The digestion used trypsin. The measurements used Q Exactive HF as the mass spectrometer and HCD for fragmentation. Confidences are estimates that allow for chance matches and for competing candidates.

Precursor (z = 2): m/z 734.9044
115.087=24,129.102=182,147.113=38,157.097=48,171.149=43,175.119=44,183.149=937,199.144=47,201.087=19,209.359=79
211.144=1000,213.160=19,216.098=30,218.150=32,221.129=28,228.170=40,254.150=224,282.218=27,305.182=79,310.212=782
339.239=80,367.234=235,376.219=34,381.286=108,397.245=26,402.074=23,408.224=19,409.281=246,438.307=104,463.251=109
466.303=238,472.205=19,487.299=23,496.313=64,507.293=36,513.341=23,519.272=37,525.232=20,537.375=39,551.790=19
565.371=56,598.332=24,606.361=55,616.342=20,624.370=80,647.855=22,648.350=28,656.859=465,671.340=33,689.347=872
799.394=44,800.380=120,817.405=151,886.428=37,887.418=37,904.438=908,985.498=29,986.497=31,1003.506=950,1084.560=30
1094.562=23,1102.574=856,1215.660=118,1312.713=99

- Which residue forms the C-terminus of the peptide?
  The residue is lysine (K).

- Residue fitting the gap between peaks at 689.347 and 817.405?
  Difference 128.058, in line with glutamine (Q) (residue mass 128.059).

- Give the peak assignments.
  * 129.10 = a2
* 147.11 = y1
* 157.10 = b2
* 171.15 = int VV-CO
* 183.15 = int PI-CO
* 199.14 = int VV
* 211.14 = int PI
* 213.16 = int IV
* 216.10 = int SQ
* 218.15 = y2
* 254.15 = b3
* 305.18 = y3
* 310.21 = int VPI
* 339.24 = a4
* 367.23 = b4
* 376.22 = y4
* 409.28 = int VPIV
* 438.31 = a5
* 463.25 = y5
* 466.30 = b5
* 472.21 = int PESAS
* 496.31 = int PIVVS
* 537.38 = a6
* 551.79 = y11^2
* 565.37 = b6
* 624.37 = int PIVVSQ
* 647.86 = y13-H2O^2
* 648.35 = y13-NH3^2
* 656.86 = y13^2
* 671.34 = y7-H2O
* 689.35 = y7
* 799.39 = y8-H2O
* 800.38 = y8-NH3
* 817.41 = y8
* 886.43 = y9-H2O
* 887.42 = y9-NH3
* 904.44 = y9
* 985.50 = y10-H2O
* 986.50 = y10-H2O 13C
* 1003.51 = y10
* 1084.56 = y11-H2O
* 1102.57 = y11
* 1215.66 = y12
* 1312.71 = y13

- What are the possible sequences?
    GVPIVVSQPESASAK (99%)

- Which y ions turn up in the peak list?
  y1, y2, y3, y4, y5, y7, y8, y9, y10, y11, y12 and y13.

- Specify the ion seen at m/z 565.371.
  The m/z 565.371 peak is b6, meaning the first 6 residues (GVPIVV), charge 1+.

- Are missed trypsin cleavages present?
  No, none.